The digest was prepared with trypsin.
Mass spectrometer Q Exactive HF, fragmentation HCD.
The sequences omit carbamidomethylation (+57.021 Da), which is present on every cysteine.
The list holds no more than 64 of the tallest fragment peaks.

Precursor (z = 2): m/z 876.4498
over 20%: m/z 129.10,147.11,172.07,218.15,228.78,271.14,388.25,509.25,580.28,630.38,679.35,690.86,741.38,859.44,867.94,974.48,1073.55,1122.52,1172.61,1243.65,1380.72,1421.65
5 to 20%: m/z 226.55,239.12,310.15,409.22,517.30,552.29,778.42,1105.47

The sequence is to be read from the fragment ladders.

Precursor at m/z 876.4498 and 2+, hence neutral mass 1750.885 Da.

Here is the y series, read from the C-terminus and starting from water plus a proton (19.018):
y1 147.11: +128.09 = K
y2 218.15: +71.04 = A
y4 388.25: +170.10 = perhaps A + V, or G + L/I (order unknown)
y5 517.30: +129.05 = E
y6 630.38: +113.08 = L/I
y8 859.44: +229.06 = perhaps D + N (order unknown)
y9 974.48: +115.04 = D
y10 1073.55: +99.07 = V
y11 1172.61: +99.06 = V
y12 1243.65: +71.04 = A
y13 1380.72: +137.07 = H
Last y ion to MH+: 371.17 = a gap (residues unknown)

b series, reading in from the N-terminus, initial value a proton (1.007):
b2 172.07: +171.06 = perhaps G + N (order unknown)
b3 271.14: +99.07 = V
b5 509.25: +238.11 = perhaps H + T (order unknown)
b6 580.28: +71.03 = A
b7 679.35: +99.07 = V
b8 778.42: +99.07 = V
b 1122.52: +344.10 = a gap (residues unknown)
b 1421.65: +299.13 = a gap (residues unknown)
Remainder from the last b ion to MH+ minus water: 312.23 = a gap (residues unknown)

The complement of y 1380.72 lies 101.04 from b 271.14: T
The complement of y 388.25 lies 57.00 from b 1421.65: G
The complement of y 218.15 lies 113.10 from b 1421.65: L/I

That gives [gap 171.06]VTHAVVD[gap 229.06]LEGLAK; these steps do not settle the rest. Any L could be I.

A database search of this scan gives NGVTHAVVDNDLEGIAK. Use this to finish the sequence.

- NG: calculated 171.064, observed 171.06
- ND: calculated 229.070, observed 229.06
Whole peptide: calculated 1750.885 Da, measured 1750.885.

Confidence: confident
Peak annotations: 129.10 y1-H2O, 147.11 y1, 172.07 b2, 218.15 y2, 239.12 TH internal, 271.14 b3, 388.25 y4, 409.22 VTHA internal, 509.25 b5, 517.30 y5, 552.29 a6, 580.28 b6, 630.38 y6, 679.35 b7, 690.86 y13++, 741.38 y14++, 778.42 b8, 859.44 y8, 867.94 precursor-NH3++, 974.48 y9, 1073.55 y10, 1105.47 b11-NH3, 1122.52 b11, 1172.61 y11, 1243.65 y12, 1380.72 y13, 1421.65 b14